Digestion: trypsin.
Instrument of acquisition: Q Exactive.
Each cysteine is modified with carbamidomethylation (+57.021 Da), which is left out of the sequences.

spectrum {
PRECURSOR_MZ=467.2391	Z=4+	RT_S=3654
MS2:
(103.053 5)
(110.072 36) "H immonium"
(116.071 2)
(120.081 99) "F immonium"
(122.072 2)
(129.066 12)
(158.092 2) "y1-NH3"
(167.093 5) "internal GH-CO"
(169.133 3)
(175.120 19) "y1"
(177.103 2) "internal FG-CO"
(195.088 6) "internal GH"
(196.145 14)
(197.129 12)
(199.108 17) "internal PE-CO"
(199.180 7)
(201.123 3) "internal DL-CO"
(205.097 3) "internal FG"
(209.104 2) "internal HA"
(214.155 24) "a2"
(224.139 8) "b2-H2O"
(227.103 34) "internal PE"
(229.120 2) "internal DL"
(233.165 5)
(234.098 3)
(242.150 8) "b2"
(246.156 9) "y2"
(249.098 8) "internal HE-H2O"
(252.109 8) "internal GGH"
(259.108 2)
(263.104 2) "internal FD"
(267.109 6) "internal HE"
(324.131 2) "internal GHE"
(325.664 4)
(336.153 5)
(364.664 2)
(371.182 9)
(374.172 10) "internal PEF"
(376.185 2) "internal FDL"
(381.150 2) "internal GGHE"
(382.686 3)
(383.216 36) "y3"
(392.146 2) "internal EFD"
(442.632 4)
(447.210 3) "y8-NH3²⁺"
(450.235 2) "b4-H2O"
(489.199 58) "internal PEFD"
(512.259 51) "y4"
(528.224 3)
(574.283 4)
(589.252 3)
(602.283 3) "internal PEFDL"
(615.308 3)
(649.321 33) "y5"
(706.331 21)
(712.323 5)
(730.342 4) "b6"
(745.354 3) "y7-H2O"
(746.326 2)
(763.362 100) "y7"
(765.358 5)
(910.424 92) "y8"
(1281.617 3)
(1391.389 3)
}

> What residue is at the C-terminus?
It is arginine (R).

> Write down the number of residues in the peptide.
Its length is 16 residues.

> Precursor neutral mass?
(m/z − 1.00728) × 4 = 1864.927 Da.

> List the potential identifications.
#1 QIPEFDLIFGGHEHAR (confidence 99%)